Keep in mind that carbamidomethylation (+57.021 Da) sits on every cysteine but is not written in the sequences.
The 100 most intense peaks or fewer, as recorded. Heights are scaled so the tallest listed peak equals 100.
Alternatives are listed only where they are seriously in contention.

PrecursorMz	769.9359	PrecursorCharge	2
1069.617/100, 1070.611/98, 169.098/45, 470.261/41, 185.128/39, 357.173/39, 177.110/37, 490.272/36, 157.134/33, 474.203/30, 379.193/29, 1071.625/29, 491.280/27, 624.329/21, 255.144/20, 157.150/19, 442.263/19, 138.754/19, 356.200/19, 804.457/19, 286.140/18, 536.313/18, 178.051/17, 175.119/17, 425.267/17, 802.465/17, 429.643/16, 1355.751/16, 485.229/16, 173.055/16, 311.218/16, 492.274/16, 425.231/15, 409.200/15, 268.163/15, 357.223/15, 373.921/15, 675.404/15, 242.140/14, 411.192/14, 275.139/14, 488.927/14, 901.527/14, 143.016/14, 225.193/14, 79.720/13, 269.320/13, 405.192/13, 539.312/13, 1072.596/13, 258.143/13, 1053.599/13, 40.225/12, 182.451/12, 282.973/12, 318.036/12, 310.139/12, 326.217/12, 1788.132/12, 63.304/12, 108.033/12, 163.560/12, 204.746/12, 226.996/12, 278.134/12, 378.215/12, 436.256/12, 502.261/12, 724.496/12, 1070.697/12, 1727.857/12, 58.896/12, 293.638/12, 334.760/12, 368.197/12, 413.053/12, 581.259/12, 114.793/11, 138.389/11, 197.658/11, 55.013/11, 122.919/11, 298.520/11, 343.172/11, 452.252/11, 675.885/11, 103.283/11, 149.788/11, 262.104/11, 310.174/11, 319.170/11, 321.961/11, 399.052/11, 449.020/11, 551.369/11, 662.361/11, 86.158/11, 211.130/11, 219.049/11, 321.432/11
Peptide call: ALGDLPAVQALPAFR
Posterior probability: 0.99
Close rivals: none found
Molecular formula: C71H115N19O19
Monoisotopic mass: 1537.8617 Da
Mass error: -2.9 ppm
Share of listed intensity explained: 28%
Cleavages seen: 7 of 14
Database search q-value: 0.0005
Precursor neutral mass: 1537.857 Da
Peak assignments: 175.119 is y1 | 490.272 is y4 | 802.465 is y7 | 901.527 is y8 | 1069.617 is y10 | 185.128 is b2 | 357.173 is b4 | 470.261 is b5 | 452.252 is b5-18 | 157.134 is a2 | 442.263 is a5 | 268.163 is internal PAV | 286.140 is internal LGD | 1070.611 is y10 isotope

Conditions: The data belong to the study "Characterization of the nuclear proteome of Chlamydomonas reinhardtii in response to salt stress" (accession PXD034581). The sample derives from Chlamydomonas reinhardtii. Sample details: strain: CC-503 cw92 mt+; material: cells; extract: nuclear proteins; medium: TAP medium; time: 24 h. The enzyme used for digestion was trypsin. The measurements were made on maXis.